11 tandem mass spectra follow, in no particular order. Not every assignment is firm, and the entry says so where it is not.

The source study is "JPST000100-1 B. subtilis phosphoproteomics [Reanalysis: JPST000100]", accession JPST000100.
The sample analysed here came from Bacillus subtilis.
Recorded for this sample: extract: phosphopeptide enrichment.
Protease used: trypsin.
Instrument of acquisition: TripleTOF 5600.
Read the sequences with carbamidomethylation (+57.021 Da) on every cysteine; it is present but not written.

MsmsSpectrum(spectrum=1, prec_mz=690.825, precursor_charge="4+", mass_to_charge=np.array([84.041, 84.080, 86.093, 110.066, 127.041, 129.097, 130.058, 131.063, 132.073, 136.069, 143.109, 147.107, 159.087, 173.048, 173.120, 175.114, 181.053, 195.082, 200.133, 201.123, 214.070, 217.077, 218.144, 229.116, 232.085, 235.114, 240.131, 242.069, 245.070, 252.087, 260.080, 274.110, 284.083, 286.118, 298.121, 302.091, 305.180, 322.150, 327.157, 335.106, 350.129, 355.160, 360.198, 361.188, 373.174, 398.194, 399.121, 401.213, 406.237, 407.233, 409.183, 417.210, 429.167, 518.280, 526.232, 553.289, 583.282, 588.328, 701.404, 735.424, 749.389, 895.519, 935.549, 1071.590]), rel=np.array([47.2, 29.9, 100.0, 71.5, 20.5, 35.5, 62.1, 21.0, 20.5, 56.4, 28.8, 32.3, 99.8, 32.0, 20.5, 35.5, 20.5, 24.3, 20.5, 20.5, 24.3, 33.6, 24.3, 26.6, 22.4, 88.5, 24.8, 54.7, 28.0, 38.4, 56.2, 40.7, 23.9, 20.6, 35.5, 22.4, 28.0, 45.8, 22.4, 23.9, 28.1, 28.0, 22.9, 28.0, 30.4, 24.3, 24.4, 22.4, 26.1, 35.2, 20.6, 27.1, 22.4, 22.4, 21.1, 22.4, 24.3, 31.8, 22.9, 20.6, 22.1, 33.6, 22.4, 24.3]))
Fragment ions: 373.17 b4, 84.08 imm K-NH3, 305.18 y3, 355.16 b4-H2O, 406.24 y4, 583.28 b6-H2O, 1071.59 y10, 201.12 y2-NH3
Peptide matches:
1. DGSIVEWTGDEDADTPHSITNITSAK via the M+1 peak: uncertain, 50%
2. DGLWDLTVMHTNDTHAHLDDAARR: outside chance, 15%
3. none of these: outside chance, 35%
More than one sequence is compatible with the scan.

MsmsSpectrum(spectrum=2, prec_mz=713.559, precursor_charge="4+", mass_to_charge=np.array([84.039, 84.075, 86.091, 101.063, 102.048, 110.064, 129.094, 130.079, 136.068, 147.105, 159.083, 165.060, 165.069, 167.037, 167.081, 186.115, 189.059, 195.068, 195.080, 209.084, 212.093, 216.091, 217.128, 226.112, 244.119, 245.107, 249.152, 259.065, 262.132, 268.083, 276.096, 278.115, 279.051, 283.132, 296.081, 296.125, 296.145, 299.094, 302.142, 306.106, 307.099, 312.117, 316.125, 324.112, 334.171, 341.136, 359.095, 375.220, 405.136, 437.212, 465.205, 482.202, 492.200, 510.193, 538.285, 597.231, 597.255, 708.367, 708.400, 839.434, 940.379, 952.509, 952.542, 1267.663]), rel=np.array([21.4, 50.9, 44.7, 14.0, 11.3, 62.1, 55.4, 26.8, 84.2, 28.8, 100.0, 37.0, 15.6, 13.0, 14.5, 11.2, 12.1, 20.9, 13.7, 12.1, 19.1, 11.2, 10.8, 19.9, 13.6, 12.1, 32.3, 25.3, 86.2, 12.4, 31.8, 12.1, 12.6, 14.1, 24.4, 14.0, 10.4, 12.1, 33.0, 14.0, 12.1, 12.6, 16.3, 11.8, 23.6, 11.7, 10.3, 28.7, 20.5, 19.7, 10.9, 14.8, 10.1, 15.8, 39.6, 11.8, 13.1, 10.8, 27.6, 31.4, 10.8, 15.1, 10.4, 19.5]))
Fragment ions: 538.29 y4, 276.10 b2, 839.43 y7, 375.22 y3, 708.40 y6, 1267.66 y10, 952.51 y8
Peptide matches:
1. M(+15.99)QEASNGKDTMT(+79.97)GHWEIMGLYIDK: outside chance, 25%
2. none of these: favoured, 75%

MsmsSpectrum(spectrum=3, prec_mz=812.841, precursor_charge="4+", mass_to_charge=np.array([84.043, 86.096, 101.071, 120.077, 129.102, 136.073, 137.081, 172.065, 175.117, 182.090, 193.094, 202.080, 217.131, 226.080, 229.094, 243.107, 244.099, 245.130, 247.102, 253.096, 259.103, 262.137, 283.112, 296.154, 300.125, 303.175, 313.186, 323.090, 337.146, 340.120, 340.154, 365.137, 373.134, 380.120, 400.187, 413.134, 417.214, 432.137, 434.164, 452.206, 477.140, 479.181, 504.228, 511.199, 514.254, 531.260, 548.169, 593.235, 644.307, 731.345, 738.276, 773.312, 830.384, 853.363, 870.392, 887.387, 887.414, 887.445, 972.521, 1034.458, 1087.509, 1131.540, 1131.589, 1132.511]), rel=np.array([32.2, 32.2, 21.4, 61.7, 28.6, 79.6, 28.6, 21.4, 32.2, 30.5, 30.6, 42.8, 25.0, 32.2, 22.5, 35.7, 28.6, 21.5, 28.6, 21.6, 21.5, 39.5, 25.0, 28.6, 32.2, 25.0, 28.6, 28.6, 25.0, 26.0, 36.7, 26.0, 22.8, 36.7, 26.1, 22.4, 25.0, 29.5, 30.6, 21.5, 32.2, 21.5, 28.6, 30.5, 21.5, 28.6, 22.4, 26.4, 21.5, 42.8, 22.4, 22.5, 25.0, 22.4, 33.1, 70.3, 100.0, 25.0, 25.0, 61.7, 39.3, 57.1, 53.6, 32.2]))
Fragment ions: 887.41 y8, 136.07 imm Y, 887.39 y17++, 120.08 imm F, 1034.46 y9, 1131.54 y10, 202.08 b3, 243.11 int GGQ, 870.39 y8-NH3, 84.04 imm E-H2O, 175.12 y1, 300.13 int GQN, 531.26 y4, 400.19 y3-NH3, 365.14 b4, 303.18 y2, 337.15 a4, 417.21 y3, 830.38 y7, 259.10 int GNS, 479.18 b5, 101.07 imm Q
Peptide matches:
1. SGGYNEGNSGGGQYFGGGQNDNPFGGNQNNQR: probable, 90%
Monoisotopic mass: 3247.3324 Da | From protein: Single-stranded DNA-binding protein A (ssbA, P37455) | Specificity: one end was not made by the enzyme

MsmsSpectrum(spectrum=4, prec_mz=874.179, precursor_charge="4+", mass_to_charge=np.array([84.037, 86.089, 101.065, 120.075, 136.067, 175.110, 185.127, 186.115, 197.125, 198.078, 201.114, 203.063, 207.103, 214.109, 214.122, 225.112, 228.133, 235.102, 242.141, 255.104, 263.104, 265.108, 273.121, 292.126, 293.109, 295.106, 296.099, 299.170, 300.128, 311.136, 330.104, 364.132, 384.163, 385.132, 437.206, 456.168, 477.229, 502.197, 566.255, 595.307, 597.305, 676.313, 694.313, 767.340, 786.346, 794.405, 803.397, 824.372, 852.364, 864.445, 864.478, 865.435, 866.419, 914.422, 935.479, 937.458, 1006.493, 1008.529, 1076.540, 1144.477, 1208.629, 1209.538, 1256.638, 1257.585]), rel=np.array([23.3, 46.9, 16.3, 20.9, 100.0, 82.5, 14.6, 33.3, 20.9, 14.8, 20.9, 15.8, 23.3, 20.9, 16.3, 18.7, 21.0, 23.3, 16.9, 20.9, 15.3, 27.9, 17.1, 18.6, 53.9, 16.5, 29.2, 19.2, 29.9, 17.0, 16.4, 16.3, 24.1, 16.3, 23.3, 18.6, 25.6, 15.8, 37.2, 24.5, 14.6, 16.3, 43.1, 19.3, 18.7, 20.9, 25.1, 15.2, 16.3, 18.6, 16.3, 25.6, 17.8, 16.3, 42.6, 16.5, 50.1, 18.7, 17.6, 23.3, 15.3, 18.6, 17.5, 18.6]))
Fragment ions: 1006.49 y9, 694.31 y5, 566.26 y4, 477.23 b4, 437.21 y3, 273.12 y2-NH3, 676.31 y5-H2O, 914.42 b15-H2O++, 185.13 b2
Peptide matches:
1. LAYEINDFRDGFYQIVNVQSDAAAVQEFDR: outside chance, 30%
2. none of these: favoured, 70%

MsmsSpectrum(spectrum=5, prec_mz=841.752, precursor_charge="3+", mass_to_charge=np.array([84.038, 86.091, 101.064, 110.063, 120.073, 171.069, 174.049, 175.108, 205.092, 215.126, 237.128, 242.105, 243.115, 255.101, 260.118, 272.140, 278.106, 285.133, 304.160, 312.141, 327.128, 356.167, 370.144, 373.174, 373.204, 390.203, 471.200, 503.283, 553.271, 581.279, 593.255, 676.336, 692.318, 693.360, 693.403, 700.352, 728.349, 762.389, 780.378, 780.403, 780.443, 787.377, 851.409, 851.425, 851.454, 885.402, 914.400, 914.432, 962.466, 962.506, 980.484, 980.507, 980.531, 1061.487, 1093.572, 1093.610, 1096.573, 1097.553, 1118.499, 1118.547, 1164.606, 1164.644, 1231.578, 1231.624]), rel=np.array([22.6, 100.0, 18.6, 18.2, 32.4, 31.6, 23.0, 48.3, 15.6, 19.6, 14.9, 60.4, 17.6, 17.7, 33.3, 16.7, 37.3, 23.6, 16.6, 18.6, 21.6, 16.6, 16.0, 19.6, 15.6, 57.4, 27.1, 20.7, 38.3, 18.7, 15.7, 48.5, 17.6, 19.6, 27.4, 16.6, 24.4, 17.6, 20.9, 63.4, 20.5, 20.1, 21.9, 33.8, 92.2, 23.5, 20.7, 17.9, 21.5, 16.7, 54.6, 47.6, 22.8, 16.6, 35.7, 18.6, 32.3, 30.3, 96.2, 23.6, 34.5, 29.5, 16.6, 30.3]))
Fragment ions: 1118.50 b11, 780.40 y6, 390.20 y3, 980.48 y8, 676.34 y5-NH3, 1093.57 y9, 1164.61 y10, 851.43 y7, 471.20 int HFGE, 728.35 b7, 327.13 b4-H2O, 962.47 y8-H2O, 914.40 b9, 693.36 y5, 581.28 b6, 762.39 y6-H2O, 272.14 y2-NH3, 1061.49 b10, 1231.58 b12
Peptide matches:
1. GGTEVHFGEFGIQALEASW(+3.99)ITNR: probable, 85%
2. none of these: outside chance, 15%
Monoisotopic mass: 2522.2190 Da | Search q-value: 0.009 | From protein: Large ribosomal subunit protein uL16 (rplP, P14577)

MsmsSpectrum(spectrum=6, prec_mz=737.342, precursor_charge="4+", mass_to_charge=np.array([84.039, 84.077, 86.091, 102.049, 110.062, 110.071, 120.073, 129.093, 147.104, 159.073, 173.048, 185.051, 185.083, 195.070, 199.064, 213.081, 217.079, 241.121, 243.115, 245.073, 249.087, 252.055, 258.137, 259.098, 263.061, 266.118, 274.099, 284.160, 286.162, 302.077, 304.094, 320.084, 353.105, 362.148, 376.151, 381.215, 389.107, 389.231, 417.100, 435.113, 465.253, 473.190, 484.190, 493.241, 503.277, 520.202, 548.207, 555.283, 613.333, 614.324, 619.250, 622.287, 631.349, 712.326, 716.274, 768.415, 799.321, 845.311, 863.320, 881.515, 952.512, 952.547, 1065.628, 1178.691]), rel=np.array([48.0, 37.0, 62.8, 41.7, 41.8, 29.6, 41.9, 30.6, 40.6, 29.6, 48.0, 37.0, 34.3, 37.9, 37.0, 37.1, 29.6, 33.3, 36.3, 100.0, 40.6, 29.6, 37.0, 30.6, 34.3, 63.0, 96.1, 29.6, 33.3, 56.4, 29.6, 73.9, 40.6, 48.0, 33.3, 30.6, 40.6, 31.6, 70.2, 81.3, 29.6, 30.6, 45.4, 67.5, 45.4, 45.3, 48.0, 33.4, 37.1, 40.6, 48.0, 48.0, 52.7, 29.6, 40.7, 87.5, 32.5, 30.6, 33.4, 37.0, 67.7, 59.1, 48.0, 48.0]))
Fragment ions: 768.42 y6, 435.11 b4, 417.10 b4-H2O, 952.51 y8, 302.08 b3-H2O, 631.35 y5, 548.21 b5, 619.25 b6, 1065.63 y9, 1178.69 y10, 503.28 y4, 716.27 b7-H2O, 614.32 y5-NH3, 613.33 y5-H2O, 863.32 b8, 799.32 b8-CH4SO, 845.31 b8-H2O, 110.07 imm H
Peptide matches:
1. N(+0.98)GM(+15.99)DLADEVGDETTGDMLLAIHQNIEK: probable, 85%
2. none of these: outside chance, 15%
Monoisotopic mass: 2945.3270 Da | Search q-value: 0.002 | From protein: General stress protein 20U (dps, P80879)

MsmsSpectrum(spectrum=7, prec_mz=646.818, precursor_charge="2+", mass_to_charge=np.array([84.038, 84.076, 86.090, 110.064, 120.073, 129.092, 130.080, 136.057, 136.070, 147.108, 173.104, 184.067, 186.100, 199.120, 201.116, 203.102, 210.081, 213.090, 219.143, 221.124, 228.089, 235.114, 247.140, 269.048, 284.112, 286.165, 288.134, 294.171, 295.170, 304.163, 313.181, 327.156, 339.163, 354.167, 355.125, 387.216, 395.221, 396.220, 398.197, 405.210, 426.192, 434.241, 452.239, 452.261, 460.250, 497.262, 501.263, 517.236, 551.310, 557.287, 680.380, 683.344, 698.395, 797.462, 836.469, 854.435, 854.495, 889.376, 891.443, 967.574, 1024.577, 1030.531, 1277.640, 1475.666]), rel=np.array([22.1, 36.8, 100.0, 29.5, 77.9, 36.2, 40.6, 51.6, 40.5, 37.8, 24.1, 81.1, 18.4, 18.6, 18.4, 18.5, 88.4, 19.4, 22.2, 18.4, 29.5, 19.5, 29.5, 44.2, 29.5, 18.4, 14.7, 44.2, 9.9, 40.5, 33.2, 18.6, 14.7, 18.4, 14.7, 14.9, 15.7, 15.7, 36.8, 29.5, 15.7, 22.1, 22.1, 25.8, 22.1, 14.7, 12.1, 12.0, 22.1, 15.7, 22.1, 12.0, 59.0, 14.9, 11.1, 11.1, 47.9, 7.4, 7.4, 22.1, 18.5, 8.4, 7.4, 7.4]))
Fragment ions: 698.40 y6, 269.05 b2, 398.20 b5-H3PO4, 434.24 y4-H2O, 551.31 y5, 680.38 y6-H2O, 967.57 y9, 1024.58 y10, 395.22 y3, 797.46 y7, 497.26 b6-H3PO4, 836.47 y8-H2O
Peptide matches:
1. S(+79.97)TGLGVFVGTFK: favoured, 65%
2. ST(+79.97)GLGVFVGTFK: outside chance, 35%
The peaks do not settle the modification site.
From protein: Anti-sigma-B factor antagonist (rsbV, P17903)

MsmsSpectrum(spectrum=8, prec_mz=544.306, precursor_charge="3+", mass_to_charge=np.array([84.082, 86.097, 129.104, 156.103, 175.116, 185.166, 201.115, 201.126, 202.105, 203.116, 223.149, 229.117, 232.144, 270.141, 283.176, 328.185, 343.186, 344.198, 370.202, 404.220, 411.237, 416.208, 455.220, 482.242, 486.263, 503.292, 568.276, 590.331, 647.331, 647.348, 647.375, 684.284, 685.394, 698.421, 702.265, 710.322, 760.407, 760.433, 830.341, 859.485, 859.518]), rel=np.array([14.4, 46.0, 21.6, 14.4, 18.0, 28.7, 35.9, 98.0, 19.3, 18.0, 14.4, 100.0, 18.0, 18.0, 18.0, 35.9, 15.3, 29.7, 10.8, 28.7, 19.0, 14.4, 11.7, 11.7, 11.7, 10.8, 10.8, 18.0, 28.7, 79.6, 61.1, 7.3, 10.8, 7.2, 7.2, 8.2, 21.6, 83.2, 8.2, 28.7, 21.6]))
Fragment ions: 229.12 int DI, 201.13 b2, 760.43 y8, 647.35 y7, 86.10 imm L/I, 328.19 int DIV, 404.22 y4, 859.49 y9, 175.12 y1, 232.14 y2, 590.33 y6, 486.26 y5-NH3, 503.29 y5
Peptide matches:
1. ISGQRDIVIGSVTAGR via the M+2 peak: favoured, 80%
2. ISGQ(+0.98)RDIVIGSVTAGR via the M+1 peak: outside chance, 20%
The extra dalton could be deamidation or an isotope peak.
From protein: Surfactin synthase subunit 2 (srfAB, Q04747)

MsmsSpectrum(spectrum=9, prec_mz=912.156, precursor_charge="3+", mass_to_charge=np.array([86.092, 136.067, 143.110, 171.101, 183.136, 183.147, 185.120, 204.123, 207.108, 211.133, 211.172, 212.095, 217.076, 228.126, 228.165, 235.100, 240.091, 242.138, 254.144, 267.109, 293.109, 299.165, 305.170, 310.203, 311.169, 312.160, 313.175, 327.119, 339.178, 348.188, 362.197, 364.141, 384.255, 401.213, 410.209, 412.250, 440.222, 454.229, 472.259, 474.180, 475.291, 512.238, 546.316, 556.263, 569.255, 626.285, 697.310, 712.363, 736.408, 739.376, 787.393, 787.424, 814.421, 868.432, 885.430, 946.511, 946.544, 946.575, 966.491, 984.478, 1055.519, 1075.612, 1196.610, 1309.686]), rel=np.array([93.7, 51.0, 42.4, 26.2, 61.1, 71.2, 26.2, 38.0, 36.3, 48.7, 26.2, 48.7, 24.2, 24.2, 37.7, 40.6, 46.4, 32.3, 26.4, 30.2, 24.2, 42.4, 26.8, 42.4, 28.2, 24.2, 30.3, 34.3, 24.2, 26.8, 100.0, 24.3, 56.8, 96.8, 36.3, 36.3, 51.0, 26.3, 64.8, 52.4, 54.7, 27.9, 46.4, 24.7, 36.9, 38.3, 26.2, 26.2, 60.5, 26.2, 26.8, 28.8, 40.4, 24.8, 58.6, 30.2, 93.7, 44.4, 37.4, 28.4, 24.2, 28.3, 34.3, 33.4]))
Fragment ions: 362.20 y4, 946.54 y9, 472.26 int PIW(+3.99)A, 736.41 y7, 885.43 b9, 475.29 y5, 474.18 int SEEQ, 546.32 y6, 966.49 b10-H2O, 412.25 b5, 1309.69 y12, 739.38 b8-H2O, 1055.52 b11
Peptide matches:
1. GLAGLSEEQVAASVIAYEPIW(+3.99)AIGTGK: uncertain, 40%
2. none of these: uncertain, 60%

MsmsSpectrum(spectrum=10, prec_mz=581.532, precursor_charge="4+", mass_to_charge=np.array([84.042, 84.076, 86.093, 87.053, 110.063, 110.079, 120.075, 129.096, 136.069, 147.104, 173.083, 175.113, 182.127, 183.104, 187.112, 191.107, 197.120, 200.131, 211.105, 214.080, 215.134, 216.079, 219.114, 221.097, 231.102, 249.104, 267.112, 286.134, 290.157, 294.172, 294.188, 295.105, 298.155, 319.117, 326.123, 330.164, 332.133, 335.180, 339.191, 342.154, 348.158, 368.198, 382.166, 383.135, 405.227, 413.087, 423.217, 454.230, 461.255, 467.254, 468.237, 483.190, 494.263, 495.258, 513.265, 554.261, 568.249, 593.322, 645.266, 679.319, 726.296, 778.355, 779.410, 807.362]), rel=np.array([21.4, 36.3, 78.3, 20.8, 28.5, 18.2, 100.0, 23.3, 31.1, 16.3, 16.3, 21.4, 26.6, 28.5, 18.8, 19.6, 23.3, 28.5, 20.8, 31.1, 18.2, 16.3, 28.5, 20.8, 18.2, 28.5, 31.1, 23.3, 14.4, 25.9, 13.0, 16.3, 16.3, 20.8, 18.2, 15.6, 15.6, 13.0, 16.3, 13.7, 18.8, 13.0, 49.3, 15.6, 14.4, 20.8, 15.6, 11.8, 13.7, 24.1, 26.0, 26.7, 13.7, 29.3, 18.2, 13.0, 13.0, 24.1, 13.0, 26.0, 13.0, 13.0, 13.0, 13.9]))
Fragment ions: nothing assigned
Peptide matches: unassigned

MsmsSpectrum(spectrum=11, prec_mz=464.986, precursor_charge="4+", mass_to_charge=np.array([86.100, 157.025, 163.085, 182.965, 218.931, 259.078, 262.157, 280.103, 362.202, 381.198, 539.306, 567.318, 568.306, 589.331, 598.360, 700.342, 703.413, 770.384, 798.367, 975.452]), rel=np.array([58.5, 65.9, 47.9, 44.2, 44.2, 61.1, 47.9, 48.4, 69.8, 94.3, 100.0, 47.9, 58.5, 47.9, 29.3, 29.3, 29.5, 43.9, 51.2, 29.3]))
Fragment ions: 381.20 b3, 362.20 y3, 798.37 b7, 589.33 y6
Peptide matches:
1. RSHSVCAQGGIN(+0.98)GAVNTK: outside chance, 30%
2. RSHSVCAQGGINGAVNTK via the M+1 peak: outside chance, 25%
3. none of these: uncertain, 45%
The extra dalton could be deamidation or an isotope peak.